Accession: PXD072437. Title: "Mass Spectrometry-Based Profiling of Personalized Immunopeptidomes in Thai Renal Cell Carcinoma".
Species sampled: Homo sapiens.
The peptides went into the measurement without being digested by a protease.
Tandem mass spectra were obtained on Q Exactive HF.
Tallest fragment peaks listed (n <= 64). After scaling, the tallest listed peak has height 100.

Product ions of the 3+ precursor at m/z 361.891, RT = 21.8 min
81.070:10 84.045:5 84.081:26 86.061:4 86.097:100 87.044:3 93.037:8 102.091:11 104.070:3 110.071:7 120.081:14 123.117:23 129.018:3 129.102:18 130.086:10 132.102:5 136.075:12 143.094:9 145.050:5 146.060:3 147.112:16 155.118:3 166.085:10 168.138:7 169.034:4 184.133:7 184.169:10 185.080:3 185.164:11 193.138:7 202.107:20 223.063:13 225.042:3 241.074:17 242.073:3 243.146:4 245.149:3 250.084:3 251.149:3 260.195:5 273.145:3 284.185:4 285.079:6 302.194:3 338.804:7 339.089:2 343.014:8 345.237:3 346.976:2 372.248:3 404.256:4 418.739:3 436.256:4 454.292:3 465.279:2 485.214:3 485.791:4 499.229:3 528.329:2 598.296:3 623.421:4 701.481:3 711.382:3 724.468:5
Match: LVM(ox)THLILK [98%]
Formula: C50H90N12O12S | Explained intensity: 44% | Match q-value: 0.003
Assigned peaks: 86.097 (imm L/I) | 84.081 (imm K-NH3) | 129.102 (y1-H2O+) | 147.112 (y1+) | 185.164 (a2+) | 130.086 (y1-NH3+) | 110.071 (imm H) | 724.468 (y6+) | 260.195 (y2+) | 436.256 (y7++) | 485.791 (y8++) | 404.256 (y7-CH4SO++) | 623.421 (y5+) | 485.214 (VM(ox)TH internal) | 598.296 (b5+) | 711.382 (b6+) | 499.229 (M(ox)THL internal) | 465.279 (THLI internal)